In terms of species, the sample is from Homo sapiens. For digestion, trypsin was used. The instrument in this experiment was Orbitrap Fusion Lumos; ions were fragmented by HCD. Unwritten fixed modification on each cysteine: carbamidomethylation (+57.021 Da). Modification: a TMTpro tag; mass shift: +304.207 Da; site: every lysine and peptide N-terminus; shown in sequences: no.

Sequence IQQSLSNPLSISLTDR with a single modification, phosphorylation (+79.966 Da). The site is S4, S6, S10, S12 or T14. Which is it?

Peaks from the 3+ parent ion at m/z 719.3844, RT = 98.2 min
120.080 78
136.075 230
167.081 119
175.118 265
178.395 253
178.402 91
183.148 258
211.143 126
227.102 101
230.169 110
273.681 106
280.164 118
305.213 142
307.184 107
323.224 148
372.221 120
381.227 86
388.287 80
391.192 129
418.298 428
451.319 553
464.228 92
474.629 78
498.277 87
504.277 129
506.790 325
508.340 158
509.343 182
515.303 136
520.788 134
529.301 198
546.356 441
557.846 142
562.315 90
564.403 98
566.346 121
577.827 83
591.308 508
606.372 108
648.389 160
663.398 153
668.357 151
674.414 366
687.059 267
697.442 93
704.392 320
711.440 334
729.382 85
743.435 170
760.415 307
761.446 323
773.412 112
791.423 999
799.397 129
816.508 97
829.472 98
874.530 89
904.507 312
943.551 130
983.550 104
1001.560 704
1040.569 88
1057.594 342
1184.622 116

It sits on S6: IQQSLS(+79.97)NPLSISLTDR. Take b4 at 761.446 and b5 at 874.530: this evidence fits S6 and not S4. S6 fits y7 at 791.423, y8 at 904.507 and y9 at 1001.560; the alternative, S10, fails to. A fit to y5 at 591.308, y7 at 791.423 and y9 at 1001.560 is obtained with S6 and not with S12.

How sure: very high
Annotated peaks:
y1 +R: 175.118
y3 +TD: 391.192
y4 +L: 504.277
y5 +S: 591.308
y6 +I: 704.392
y7 +S: 791.423
y8 +L: 904.507
y9 +P: 1001.560
b1 +I: 418.298
b2 +Q: 546.356
b3 +Q: 674.414
b4 +S: 761.446
b5 +L: 874.530
y7-H2O: 773.412
y9-H2O: 983.550
y11-H3PO4: 1184.622
b4-H2O: 743.435
b6-H3PO4: 943.551
b7-H3PO4: 1057.594
internal-PL-CO: 183.148
internal-PL: 211.143
whole tag: 305.213